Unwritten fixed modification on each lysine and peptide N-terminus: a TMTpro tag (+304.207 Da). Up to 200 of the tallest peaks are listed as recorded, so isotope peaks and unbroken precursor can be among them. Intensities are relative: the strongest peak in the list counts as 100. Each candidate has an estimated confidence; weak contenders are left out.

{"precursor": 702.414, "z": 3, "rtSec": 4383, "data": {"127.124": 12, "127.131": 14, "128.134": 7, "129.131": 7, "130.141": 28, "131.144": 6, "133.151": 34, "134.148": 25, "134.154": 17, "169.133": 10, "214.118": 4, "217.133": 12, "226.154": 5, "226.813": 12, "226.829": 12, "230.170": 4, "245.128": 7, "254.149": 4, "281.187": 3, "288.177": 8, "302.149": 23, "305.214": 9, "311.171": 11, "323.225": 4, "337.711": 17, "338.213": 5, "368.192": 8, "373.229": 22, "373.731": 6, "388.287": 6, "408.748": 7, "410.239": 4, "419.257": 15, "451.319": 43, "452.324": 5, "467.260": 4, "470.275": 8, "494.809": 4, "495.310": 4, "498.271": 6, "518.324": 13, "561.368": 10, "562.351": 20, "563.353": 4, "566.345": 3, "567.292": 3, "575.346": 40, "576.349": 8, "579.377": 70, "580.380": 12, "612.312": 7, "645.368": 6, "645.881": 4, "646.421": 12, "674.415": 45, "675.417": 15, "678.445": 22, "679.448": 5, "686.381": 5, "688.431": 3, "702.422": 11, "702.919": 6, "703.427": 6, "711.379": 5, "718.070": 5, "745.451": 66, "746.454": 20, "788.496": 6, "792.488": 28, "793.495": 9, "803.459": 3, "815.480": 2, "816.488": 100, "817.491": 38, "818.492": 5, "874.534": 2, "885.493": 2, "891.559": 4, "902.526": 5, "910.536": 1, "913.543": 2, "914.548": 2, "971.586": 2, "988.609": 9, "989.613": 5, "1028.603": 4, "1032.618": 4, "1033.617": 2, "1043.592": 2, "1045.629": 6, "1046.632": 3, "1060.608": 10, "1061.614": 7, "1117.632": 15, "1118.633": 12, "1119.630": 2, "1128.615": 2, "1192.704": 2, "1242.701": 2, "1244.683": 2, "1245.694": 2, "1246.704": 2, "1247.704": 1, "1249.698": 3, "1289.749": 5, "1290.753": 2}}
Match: NVGVAAPFGPVNVQK
Conf.: 0.99
Molecular formula: C84[13C]14H159N21[15N]4O25
Monoisotopic mass: 2104.2290 Da
Share of listed intensity explained: 82%
Cleavages seen: 14 of 14
Precursor neutral mass: 2104.220 Da
Matched peaks: reporter (127.124) | reporter (127.131) | reporter (128.134) | reporter (129.131) | reporter (130.141) | reporter (131.144) | reporter (133.151) | reporter (134.148) | reporter (134.154) | int VN (214.118) | int PF-CO (217.133) | int PF (245.128) | int GPV (254.149) | int PFG (302.149) | intact tag (305.214) | int PVN (311.171) | int GPVN (368.192) | int PVNV (410.239) | b1 (419.257) | y1 (451.319) | y1 M+1 (452.324) | y6^2 (494.809) | y6^2 M+1 (495.310) | int PFGPV (498.271) | b2 (518.324) | y2-H2O (561.368) | y2-NH3 (562.351) | y2-NH3 M+1 (563.353) | b3 (575.346) | b3 M+1 (576.349) | y2 (579.377) | y2 M+1 (580.380) | int PFGPVN (612.312) | a4 (646.421) | b4 (674.415) | b4 M+1 (675.417) | y3 (678.445) | y3 M+1 (679.448) | b5 (745.451) | b5 M+1 (746.454) | a6 (788.496) | y4 (792.488) | y4 M+1 (793.495) | b6 (816.488) | b6 M+1 (817.491) | b6 M+2 (818.492) | y5-NH3 (874.534) | y5 (891.559) | b7 (913.543) | b7 M+1 (914.548) | y6-NH3 (971.586) | y6 (988.609) | y6 M+1 (989.613) | y7-NH3 (1028.603) | a8 (1032.618) | a8 M+1 (1033.617) | y7 (1045.629) | y7 M+1 (1046.632) | b8 (1060.608) | b8 M+1 (1061.614) | b9 (1117.632) | b9 M+1 (1118.633) | b9 M+2 (1119.630) | y8 (1192.704) | y9 (1289.749) | y9 M+1 (1290.753)

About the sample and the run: Peptides were generated by digestion with trypsin. For these measurements the instrument was Orbitrap Fusion Lumos.